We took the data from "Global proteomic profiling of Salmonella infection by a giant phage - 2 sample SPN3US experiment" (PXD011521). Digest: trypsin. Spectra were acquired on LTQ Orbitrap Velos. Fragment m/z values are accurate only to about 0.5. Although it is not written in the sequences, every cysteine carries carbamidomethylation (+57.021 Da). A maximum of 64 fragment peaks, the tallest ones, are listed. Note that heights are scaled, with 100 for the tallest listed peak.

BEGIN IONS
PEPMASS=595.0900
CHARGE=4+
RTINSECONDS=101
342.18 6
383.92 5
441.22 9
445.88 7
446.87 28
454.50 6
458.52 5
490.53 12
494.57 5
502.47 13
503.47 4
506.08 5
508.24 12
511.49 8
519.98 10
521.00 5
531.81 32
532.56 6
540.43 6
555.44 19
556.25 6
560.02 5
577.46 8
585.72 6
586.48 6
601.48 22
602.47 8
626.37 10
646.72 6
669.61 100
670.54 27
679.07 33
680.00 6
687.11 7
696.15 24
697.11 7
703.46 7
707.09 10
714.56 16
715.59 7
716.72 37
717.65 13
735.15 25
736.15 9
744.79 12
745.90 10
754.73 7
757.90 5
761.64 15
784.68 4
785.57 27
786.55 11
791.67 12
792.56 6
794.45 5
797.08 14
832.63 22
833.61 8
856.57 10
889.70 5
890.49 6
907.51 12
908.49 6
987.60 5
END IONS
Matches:
- AAQGIVPKPLDATQMAALVELLK | fairly confident
Modified residues: none
Explained intensity: 26%
Cleavages seen: 8 of 22
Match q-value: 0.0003
Precursor neutral mass: 2376.331 Da
Residues whose order the peaks leave open: A1-I5, P7-Q14, E20-K23
Annotated peaks: b(5) at 441.22 | y(4) at 502.47 | y(4)+i at 503.47 | b(6) at 540.43 | y(5) at 601.48 | y(5)+i at 602.47 | b(14)^2 at 696.15 | y(6) at 714.56 | y(6)+i at 715.59 | b(15)^2 at 761.64 | y(7) at 785.57 | y(7)+i at 786.55 | b(16)^2 at 797.08 | b(17)^2 at 832.63 | y(8) at 856.57 | y(9) at 987.60